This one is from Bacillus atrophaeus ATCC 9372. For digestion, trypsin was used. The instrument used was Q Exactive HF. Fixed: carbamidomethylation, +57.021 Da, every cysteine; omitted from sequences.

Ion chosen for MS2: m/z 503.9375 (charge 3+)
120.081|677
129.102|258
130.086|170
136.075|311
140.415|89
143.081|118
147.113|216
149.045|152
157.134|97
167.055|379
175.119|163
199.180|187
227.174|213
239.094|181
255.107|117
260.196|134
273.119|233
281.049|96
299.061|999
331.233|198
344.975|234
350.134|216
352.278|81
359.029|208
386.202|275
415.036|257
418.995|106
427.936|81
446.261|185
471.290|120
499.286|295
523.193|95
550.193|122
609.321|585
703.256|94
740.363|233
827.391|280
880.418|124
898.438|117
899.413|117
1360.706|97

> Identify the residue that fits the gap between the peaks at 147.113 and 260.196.
A gap of 113.083 fits leucine or isoleucine (L/I), residue mass 113.084.

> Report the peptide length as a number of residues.
Residue count: 14.

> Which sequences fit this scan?
GSQLLIASMYDAIK
Conf.: 99%

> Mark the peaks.
ion	m/z
y1-H2O	129.102
y1-NH3	130.086
imm(Y)	136.075
y1	147.113
b3-H2O	255.107
y2	260.196
b3	273.119
y3	331.233
int. YDA	350.134
b4	386.202
y4	446.261
a5	471.290
b5	499.286
y5	609.321
y6	740.363
y7	827.391
y8-H2O	880.418
y8	898.438

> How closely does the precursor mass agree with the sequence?
The m/z calculates to 503.9376, so the error is -0.1 ppm.

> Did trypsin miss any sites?
Count: 0.

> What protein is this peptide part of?
3-oxoacyl-(Acyl-carrier-protein) synthase 2 (BATR1942_00925, A0ABM5LTI8), residues 72 to 85.